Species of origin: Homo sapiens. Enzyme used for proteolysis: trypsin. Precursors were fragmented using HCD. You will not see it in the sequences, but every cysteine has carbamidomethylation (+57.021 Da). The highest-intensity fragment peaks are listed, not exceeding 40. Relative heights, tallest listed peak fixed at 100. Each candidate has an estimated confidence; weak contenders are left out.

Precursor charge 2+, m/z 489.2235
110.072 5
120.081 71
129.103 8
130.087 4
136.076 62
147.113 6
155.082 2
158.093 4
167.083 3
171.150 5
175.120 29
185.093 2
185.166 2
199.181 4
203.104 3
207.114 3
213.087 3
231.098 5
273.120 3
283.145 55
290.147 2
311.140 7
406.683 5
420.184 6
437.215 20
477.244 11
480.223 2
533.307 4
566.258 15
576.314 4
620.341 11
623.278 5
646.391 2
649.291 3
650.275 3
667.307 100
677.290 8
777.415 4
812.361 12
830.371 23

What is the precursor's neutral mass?
Multiplying (m/z − 1.00728) by 2 gives a neutral mass of 976.432 Da.

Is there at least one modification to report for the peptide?
No modification to report.

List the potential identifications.
FYTEFDR (very strong, 99%)

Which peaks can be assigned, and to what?
120.081 imm(F) | 136.076 imm(Y) | 158.093 y1-NH3 | 175.120 y1 | 203.104 internal TE-CO | 213.087 internal TE-H2O | 231.098 internal TE | 273.120 y2-NH3 | 283.145 a2 | 290.147 y2 | 311.140 b2 | 406.683 y6-H2O^2+ | 437.215 y3 | 480.223 prec-H2O^2+ | 566.258 y4 | 649.291 y5-H2O | 650.275 y5-NH3 | 667.307 y5 | 812.361 y6-H2O | 830.371 y6

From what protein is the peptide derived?
Renin (REN, P00797), residues 389 to 395.